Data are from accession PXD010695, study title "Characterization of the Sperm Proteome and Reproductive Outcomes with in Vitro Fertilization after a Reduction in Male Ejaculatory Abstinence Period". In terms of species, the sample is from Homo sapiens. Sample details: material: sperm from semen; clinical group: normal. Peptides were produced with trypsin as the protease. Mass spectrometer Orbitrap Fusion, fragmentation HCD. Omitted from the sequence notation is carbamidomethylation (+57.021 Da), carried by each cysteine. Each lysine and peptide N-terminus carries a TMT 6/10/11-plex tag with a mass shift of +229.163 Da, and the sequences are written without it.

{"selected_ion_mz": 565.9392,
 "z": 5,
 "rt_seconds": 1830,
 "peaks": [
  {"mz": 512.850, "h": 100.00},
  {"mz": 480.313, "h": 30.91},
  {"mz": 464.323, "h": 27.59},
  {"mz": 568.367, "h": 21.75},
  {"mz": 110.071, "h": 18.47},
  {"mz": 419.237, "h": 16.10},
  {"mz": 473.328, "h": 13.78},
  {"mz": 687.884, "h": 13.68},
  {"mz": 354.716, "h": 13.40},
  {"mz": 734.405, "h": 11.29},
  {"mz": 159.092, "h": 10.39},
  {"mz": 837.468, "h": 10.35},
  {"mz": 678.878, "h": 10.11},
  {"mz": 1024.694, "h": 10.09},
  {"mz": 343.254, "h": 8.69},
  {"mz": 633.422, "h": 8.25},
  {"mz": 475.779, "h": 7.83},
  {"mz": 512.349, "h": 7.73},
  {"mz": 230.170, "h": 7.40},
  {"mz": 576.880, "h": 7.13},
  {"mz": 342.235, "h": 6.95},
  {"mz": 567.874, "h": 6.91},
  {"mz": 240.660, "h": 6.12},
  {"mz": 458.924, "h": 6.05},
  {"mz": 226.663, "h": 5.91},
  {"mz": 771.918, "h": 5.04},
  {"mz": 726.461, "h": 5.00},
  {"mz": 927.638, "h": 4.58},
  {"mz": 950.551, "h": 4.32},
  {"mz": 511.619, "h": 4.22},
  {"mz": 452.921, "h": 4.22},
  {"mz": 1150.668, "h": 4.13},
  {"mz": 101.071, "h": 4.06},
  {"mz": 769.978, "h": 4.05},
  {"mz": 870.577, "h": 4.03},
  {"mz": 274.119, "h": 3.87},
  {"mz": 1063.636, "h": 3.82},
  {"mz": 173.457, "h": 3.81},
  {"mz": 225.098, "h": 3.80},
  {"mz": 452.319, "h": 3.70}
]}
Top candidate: LHIDEILSHSWLQPPKPK
P(correct): 0.99
Theoretical neutral mass: 2824.6572 Da
Mass error: +0.9 ppm
Matched intensity: 89%
Bonds covered: 14 of 17
From protein: Testis-specific serine/threonine-protein kinase 2 (TSSK2, Q96PF2)
Position in protein: 261-278
Order taken from the database: I3-D4, P15-K16, P17-K18
Explained peaks:
* 101.071 = imm Q
* 110.071 = imm H
* 159.092 = imm W
* 225.098 = internal-SH
* 230.170 = cleaved tag
* 240.660 = b(2)++
* 274.119 = internal-SW
* 342.235 = y(5)+++
* 343.254 = b(1)
* 354.716 = b(4)++
* 419.237 = b(5)++
* 452.319 = a(2)
* 458.924 = b(10)+++
* 464.323 = y(4)++
* 473.328 = y(2)
* 475.779 = b(6)++
* 480.313 = b(2)
* 512.850 = y(5)++
* 568.367 = y(6)-NH3++
* 576.880 = y(6)++
* 633.422 = y(7)++
* 678.878 = b(10)-H2O++
* 687.884 = b(10)++
* 726.461 = y(8)++
* 769.978 = y(9)++
* 771.918 = b(11)-H2O++
* 837.468 = b(5)
* 927.638 = y(4)
* 950.551 = b(6)
* 1024.694 = y(5)
* 1063.636 = b(7)
* 1150.668 = b(8)